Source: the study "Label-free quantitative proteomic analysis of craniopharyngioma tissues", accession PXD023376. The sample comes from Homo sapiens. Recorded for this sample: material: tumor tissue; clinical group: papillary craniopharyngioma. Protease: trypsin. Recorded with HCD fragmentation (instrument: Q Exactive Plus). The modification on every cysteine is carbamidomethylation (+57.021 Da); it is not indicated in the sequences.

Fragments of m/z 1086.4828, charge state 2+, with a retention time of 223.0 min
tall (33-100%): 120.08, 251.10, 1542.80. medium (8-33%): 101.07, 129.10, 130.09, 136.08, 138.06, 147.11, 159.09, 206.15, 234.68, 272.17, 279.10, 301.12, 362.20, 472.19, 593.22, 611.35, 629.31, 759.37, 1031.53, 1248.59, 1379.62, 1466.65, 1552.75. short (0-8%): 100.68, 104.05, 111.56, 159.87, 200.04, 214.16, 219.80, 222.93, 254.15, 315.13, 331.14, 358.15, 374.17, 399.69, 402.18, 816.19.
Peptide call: DYADGAISMNFLDSYFSQK - fairly confident, 90%
PTMs: none
Chemical formula: C97H138N22O33S
Precursor error: -0.3 ppm
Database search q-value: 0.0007
From protein: Desmoglein-3 (DSG3, P32926)
Protein positions: 778-796
Species: Homo sapiens
Neutral mass: 2170.951 Da
Stretches of unproven order: D1-Y2, A3-A6, N10-D13, S14-F16, S17-Q18
Assignments: imm. Q 101.07, imm. M 104.05, imm. F 120.08, y1-H2O 129.10, y1-NH3 130.09, imm. Y 136.08, y1 147.11, a2 251.10, b2 279.10, internal-ADGA 315.13, y3 362.20, b6 593.22, y6 759.37, y10 1248.59, y11 1379.62, y12 1466.65